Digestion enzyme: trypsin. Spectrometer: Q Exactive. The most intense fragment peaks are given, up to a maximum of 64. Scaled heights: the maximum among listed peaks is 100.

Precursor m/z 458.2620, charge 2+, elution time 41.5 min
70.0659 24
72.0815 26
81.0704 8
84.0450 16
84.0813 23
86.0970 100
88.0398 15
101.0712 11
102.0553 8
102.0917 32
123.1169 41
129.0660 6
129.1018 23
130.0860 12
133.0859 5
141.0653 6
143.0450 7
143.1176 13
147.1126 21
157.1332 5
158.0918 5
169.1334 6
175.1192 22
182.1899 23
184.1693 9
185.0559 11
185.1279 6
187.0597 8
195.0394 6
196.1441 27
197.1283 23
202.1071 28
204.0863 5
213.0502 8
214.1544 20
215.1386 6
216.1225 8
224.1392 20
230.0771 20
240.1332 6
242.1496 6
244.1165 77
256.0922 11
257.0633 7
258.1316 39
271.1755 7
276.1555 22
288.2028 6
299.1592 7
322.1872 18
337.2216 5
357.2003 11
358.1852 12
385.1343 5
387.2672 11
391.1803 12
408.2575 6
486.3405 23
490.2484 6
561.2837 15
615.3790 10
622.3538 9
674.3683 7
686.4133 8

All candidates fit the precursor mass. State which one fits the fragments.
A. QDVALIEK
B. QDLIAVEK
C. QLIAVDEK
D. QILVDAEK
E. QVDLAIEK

QLIAVDEK, candidate C. Ion matches (b and y): 2 for A, 2 for B, 7 for C, 5 for D and 2 for E.

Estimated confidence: very high
Assignments:
y1	147.1126
y2	276.1555
y3	391.1803
y4	490.2484
y5	561.2837
y6	674.3683
b2	242.1496
y1-18	129.1018
y1-17	130.0860
b2-18	224.1392
b3-18	337.2216
b4-18	408.2575
b6-18	622.3538
a1	101.0712
a2	214.1544
Imm-V	72.0815
Imm-E-18	84.0450
Imm-K-17	84.0813
Imm-L/I	86.0970
Imm-D	88.0398
Imm-E	102.0553